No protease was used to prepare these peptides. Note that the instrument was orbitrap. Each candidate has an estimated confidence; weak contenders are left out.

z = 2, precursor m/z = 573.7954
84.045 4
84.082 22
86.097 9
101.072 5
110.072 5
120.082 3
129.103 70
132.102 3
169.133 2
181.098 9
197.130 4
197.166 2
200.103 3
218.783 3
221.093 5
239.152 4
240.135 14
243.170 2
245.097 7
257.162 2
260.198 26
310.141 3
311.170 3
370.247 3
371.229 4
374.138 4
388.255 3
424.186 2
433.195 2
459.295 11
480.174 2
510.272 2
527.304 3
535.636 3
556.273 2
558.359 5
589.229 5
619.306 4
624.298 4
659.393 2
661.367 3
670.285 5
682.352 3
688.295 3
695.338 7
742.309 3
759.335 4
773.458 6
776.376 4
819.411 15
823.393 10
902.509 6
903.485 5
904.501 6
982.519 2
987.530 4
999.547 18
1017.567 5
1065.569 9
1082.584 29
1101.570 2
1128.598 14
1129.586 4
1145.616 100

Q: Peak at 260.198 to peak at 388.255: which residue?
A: A residue mass of 128.059, that of glutamine (Q), matches the observed gap of 128.057.

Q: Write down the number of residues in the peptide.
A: The peptide is 10 residues long.

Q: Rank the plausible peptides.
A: M[Oxidation]PENTVAQKL
Est. probability: 0.99

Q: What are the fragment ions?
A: y_1 (132.10) | y_2 (260.20) | y_3 (388.26) | y_4 (459.30) | y_5 (558.36) | y_7 (773.46) | y_9 (999.55) | b_2 (245.10) | b_3 (374.14) | b_5 (589.23) | b_6 (688.30) | b_7 (759.34) | y_2-NH3 (243.17) | y_3-H2O (370.25) | y_3-NH3 (371.23) | y_9-NH3 (982.52) | b_2-CH4SO (181.10) | b_3-CH4SO (310.14) | b_6-CH4SO (624.30) | b_6-H2O (670.29) | b_7-CH4SO (695.34) | b_7-NH3 (742.31) | b_8-CH4SO (823.39) | immonium E-H2O (84.05) | immonium K-NH3 (84.08) | immonium L/I (86.10) | immonium Q (101.07)

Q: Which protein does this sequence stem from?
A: Myosin-10 (MYH10, P35580), residues 372 to 381.

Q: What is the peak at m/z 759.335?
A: The identity of the m/z 759.335 peak is b_7: the first 7 residues (MPENTVA), charge 1+.

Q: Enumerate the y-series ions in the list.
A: y1, y2, y3, y4, y5, y7 and y9.